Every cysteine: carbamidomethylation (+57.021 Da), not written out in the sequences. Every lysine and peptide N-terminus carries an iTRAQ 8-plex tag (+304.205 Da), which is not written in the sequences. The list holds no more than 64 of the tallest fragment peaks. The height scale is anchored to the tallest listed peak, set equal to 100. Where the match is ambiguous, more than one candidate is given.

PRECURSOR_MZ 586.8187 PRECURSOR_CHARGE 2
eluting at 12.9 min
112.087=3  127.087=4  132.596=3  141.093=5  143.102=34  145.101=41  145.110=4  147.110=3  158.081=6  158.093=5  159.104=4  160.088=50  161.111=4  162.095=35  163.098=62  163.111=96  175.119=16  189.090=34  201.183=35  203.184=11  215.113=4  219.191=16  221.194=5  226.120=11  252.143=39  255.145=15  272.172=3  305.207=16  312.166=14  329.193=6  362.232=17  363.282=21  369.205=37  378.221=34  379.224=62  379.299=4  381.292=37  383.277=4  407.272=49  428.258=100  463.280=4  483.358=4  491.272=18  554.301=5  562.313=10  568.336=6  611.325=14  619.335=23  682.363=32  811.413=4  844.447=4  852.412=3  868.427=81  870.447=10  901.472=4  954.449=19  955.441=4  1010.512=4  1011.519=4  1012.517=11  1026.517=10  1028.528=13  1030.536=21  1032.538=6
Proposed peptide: GEAGPQGPR
Reliability: 0.99
Modifications: only the fixed ones | Monoisotopic mass: 1171.6252 Da | Explained intensity: 16% | Protein: Collagen alpha-1(I) chain (COL1A1, P02452) | Protein positions: 353-361 | Protein's organism: Homo sapiens | Residues whose order the peaks leave open: P5-Q6
Ions assigned: 112.087 -> R-NH3 immonium, 158.093 -> y1-NH3, 175.119 -> y1, 255.145 -> y2-NH3, 272.172 -> y2, 312.166 -> y3-NH3, 329.193 -> y3, 362.232 -> b1, 463.280 -> a2, 491.272 -> b2, 554.301 -> y5, 562.313 -> b3, 611.325 -> y6, 619.335 -> b4, 682.363 -> y7, 811.413 -> y8, 844.447 -> b6, 901.472 -> b7

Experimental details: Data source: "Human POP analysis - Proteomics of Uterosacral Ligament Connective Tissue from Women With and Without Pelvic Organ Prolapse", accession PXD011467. The sample was taken from Homo sapiens. Sample details: material: uterosacral ligament connective tissue. Digestion enzyme: trypsin. Data were collected on Q Exactive.